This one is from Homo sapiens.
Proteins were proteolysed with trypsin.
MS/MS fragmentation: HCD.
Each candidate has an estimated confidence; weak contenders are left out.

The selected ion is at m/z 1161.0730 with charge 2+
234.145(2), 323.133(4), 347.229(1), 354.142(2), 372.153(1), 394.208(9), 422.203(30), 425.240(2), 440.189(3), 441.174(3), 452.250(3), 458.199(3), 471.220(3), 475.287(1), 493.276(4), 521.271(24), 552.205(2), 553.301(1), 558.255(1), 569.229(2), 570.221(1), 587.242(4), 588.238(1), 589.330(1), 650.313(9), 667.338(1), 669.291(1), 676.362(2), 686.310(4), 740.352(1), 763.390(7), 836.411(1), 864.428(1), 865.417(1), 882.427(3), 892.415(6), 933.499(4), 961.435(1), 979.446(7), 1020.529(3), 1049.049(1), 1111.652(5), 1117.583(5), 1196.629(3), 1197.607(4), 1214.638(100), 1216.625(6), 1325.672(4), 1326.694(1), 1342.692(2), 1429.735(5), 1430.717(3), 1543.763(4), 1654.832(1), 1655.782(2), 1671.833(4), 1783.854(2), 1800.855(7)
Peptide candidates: {"(-17.03)-QNPVVEQNSQPPSGLSSNQLSK": "99%"}
Formula: C97H157N29O37 | Mass error: +0.8 ppm | Intensity explained: 85% | Cleavages seen: 17 of 21 | Protein's organism: Homo sapiens | Measured neutral mass: 2320.131 Da | Order taken from the database: Q1-P3, G14-L15, S21-K22
Peak annotations:
mz,ion
1214.64,y12
422.20,b4
521.27,b5
650.31,b6
394.21,a4
763.39,y7
979.45,b9
1800.86,y17
892.42,b8
1117.58,y11
1429.74,y14
323.13,b3
1325.67,y13-NH3
933.50,y9
1671.83,y16
1197.61,y12-NH3
493.28,a5
1543.76,y15
1196.63,y12-H2O
1020.53,y10
458.20,int(QNSQ)
471.22,int(VEQN)
452.25,int(PPSGL)
676.36,y6
234.15,y2
354.14,int(EQN-H2O)
1342.69,y13
425.24,int(PVVE)
1783.85,y17-NH3
372.15,int(EQN)
589.33,y5
667.34,int(PVVEQN)
553.30,int(PVVEQ)
347.23,y3
475.29,y4
961.44,b9-H2O
836.41,y16²⁺